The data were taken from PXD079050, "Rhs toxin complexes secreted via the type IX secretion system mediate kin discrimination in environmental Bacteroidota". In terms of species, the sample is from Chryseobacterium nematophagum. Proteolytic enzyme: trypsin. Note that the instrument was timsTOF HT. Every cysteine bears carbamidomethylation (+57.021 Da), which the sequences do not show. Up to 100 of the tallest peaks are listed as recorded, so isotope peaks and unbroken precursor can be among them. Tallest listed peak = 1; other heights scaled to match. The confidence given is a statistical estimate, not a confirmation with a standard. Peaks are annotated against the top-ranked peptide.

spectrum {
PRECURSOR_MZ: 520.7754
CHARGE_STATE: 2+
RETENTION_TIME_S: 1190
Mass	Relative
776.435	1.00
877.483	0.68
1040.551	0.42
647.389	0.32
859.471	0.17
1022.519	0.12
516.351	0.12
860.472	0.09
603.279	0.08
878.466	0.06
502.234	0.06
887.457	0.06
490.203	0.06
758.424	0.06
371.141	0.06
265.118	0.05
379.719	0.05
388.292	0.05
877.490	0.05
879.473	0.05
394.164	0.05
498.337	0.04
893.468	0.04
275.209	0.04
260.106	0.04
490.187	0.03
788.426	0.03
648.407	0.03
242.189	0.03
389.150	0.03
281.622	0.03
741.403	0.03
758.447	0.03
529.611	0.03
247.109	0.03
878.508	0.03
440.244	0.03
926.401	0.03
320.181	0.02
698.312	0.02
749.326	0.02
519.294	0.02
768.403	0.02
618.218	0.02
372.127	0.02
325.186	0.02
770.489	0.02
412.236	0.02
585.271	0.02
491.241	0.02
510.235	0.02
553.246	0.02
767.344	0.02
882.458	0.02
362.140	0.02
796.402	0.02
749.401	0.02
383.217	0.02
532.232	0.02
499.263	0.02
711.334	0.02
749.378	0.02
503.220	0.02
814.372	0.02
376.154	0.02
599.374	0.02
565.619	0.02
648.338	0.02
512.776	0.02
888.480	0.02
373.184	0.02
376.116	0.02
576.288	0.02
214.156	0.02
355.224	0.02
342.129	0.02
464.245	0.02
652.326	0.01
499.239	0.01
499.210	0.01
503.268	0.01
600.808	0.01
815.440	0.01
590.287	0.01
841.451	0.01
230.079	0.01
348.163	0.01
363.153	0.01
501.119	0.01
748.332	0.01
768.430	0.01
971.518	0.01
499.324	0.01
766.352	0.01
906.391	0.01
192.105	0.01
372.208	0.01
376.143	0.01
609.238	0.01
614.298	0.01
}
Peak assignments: 275.21 y(2) +KK; 388.29 y(3) +L; 516.35 y(4) +Q; 647.39 y(5) +M; 776.44 y(6) +E; 877.48 y(7) +T; 265.12 b(2) +YT; 394.16 b(3) +E; 766.35 b(6) +MQL; 498.34 y(4)-H2O; 499.32 y(4)-NH3; 758.42 y(6)-H2O; 379.72 y(6)-H2O++; 859.47 y(7)-H2O; 247.11 b(2)-H2O; 376.15 b(3)-H2O; 748.33 b(6)-H2O; 749.33 b(6)-NH3; 1040.55 precursor; 242.19 LK internal; 260.11 MQ internal; 362.14 TEM internal; 371.14 EMQ-H2O internal; 389.15 EMQ internal; 502.23 EMQL internal; 860.47 y(7)-H2O isotope
Ranked matches: {"YTEMQLKK": "secure"}
Matched intensity: 66% | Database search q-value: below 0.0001 | Stretches of unproven order: none